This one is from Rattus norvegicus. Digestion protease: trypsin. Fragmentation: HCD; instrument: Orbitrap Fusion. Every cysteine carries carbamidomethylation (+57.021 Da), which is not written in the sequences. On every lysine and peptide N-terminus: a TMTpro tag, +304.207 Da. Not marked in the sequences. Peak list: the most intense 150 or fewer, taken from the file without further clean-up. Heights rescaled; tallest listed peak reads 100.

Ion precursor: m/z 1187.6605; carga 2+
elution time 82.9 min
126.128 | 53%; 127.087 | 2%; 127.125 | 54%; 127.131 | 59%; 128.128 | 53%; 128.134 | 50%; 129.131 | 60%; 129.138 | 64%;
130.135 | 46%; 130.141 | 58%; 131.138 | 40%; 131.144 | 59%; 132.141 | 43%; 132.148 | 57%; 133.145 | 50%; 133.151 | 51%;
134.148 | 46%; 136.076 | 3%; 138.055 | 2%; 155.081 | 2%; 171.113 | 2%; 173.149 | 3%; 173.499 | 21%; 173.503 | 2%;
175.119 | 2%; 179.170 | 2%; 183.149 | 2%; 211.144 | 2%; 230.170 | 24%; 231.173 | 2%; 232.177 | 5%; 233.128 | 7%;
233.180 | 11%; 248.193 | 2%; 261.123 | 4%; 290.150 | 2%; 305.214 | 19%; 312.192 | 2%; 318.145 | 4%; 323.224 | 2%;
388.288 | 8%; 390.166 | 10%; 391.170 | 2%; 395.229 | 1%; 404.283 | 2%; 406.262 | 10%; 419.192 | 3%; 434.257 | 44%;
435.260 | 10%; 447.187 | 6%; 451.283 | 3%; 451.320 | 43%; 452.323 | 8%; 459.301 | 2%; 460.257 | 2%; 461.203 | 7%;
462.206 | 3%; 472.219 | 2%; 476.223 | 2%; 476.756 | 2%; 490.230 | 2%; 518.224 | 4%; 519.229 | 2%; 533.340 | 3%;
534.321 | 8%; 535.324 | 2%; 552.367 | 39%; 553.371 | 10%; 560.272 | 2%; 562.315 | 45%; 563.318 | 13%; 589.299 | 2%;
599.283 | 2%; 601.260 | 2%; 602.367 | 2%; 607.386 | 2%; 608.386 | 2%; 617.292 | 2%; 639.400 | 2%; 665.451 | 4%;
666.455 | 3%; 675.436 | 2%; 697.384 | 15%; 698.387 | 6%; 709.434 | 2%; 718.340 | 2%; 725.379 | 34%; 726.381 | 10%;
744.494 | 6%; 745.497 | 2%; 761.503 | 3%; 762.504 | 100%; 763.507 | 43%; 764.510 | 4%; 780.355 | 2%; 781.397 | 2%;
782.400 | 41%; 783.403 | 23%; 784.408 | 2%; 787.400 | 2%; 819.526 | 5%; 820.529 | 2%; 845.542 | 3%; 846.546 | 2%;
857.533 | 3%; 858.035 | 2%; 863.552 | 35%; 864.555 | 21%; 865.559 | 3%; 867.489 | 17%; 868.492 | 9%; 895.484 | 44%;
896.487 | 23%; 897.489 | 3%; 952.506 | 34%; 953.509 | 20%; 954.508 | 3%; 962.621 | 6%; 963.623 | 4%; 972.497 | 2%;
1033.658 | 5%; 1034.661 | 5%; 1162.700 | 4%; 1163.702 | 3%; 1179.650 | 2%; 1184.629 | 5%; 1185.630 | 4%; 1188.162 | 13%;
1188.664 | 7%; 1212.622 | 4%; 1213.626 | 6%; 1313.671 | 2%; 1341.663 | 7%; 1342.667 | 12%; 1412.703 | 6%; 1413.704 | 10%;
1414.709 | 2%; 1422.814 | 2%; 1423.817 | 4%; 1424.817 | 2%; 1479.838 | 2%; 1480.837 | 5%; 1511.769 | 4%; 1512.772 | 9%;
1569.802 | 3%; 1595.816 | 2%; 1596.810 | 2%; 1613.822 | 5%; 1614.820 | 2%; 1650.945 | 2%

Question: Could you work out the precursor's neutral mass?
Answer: The value is 2373.306 Da, the product of (m/z − 1.00728) and 2.

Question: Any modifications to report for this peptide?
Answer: None.

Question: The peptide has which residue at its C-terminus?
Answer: Lysine, written K.

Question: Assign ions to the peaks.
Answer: tag reporter at 126.128; int GP-CO at 127.087; tag reporter at 127.125; tag reporter at 127.131; tag reporter at 128.128; tag reporter at 128.134; tag reporter at 129.131; tag reporter at 129.138; tag reporter at 130.135; tag reporter at 130.141; tag reporter at 131.138; tag reporter at 131.144; tag reporter at 132.141; tag reporter at 132.148; tag reporter at 133.145; tag reporter at 133.151; tag reporter at 134.148; imm(Y) at 136.076; int GP at 155.081; int GL at 171.113; int PL-CO at 183.149; int PL at 211.144; int PY-CO at 233.128; int PY at 261.123; intact tag at 305.214; int TPL at 312.192; int GPY at 318.145; int PYE at 390.166; int PYE 13C at 391.170; a1+ at 406.262; b1+ at 434.257; b1+ 13C at 435.260; int GPYE at 447.187; y1+ at 451.320; y1+ 13C at 452.323; int PYEA at 461.203; int PYEA 13C at 462.206; a2+ at 534.321; a2+ 13C at 535.324; y2+ at 552.367; y2+ 13C at 553.371; int PYEAV at 560.272; b2+ at 562.315; b2+ 13C at 563.318; y3+ at 665.451; y3+ 13C at 666.455; a3+ at 697.384; a3+ 13C at 698.387; b3+ at 725.379; b3+ 13C at 726.381; y4-H2O+ at 744.494; y4-H2O+ 13C at 745.497; y4+ at 762.504; y4+ 13C at 763.507; y4+ 13C2 at 764.510; b4+ at 782.400; b4+ 13C at 783.403; b4+ 13C2 at 784.408; y5-H2O+ at 845.542; y5-H2O+ 13C at 846.546; y5+ at 863.552; y5+ 13C at 864.555; y5+ 13C2 at 865.559; a5+ at 867.489; a5+ 13C at 868.492; b5+ at 895.484; b5+ 13C at 896.487; b5+ 13C2 at 897.489; b6+ at 952.506; b6+ 13C at 953.509; b6+ 13C2 at 954.508; y6+ at 962.621; y6+ 13C at 963.623; y7+ at 1033.658; y7+ 13C at 1034.661; y8+ at 1162.700; y8+ 13C at 1163.702; a8+ at 1184.629; a8+ 13C at 1185.630; b8+ at 1212.622; a9+ at 1313.671; b9+ at 1341.663; b10+ at 1412.703; b10+ 13C at 1413.704; b10+ 13C2 at 1414.709; y10+ at 1422.814; y11+ at 1479.838; b11+ at 1511.769

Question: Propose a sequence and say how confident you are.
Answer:
1) EQYGLGPYEAVTPLTK (confidence 0.99)